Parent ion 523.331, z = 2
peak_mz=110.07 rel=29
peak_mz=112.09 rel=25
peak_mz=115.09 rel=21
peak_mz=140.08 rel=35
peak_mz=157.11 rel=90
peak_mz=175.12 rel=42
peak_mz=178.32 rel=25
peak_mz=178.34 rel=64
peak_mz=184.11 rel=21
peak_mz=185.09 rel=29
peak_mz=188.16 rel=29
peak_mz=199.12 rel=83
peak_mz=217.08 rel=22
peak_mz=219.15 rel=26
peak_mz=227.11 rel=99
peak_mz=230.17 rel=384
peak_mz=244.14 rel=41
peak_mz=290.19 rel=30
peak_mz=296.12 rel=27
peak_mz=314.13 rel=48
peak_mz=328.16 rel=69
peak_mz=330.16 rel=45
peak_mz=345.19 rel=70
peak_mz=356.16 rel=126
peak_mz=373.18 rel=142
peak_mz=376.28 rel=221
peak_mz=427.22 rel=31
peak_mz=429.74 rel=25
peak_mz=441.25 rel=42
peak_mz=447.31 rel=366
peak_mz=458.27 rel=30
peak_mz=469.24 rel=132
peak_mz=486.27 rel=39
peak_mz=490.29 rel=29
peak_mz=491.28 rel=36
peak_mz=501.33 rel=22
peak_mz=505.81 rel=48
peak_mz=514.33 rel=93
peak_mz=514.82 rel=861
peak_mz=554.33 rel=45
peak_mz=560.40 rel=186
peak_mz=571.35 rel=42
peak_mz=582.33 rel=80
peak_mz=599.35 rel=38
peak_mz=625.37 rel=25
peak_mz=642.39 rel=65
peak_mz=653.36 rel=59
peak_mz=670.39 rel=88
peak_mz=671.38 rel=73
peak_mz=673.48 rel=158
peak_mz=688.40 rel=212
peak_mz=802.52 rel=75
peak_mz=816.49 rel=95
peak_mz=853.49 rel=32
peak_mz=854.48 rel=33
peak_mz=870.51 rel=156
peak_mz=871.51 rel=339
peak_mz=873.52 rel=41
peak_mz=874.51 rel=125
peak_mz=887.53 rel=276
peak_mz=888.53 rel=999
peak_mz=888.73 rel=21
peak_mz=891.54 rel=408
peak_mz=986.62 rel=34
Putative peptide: RSELIAK(tmt) 98%
Modifications: a TMT 6/10/11-plex tag on K7 | Neutral mass: 1044.647 Da | Order not shown by the fragments: R1-S2
Ion assignments:
- 112.09: R-NH3 immonium
- 227.11: b2-NH3
- 230.17: tag ion
- 244.14: b2
- 330.16: int SEL
- 345.19: a3
- 356.16: b3-NH3
- 373.18: b3
- 376.28: y1
- 447.31: y2
- 458.27: a4
- 469.24: b4-NH3
- 486.27: b4
- 514.33: precursor-H2O++
- 514.82: precursor-NH3++
- 560.40: y3
- 571.35: a5
- 582.33: b5-NH3
- 599.35: b5
- 642.39: a6
- 653.36: b6-NH3
- 670.39: b6
- 673.48: y4
- 802.52: y5

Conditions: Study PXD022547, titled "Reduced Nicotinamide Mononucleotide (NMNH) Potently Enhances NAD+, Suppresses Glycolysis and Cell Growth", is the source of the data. Organism: Homo sapiens. Sample conditions: material: cultured cells. Digestion of the proteins employed trypsin. Acquisition: HCD on Orbitrap Fusion Lumos.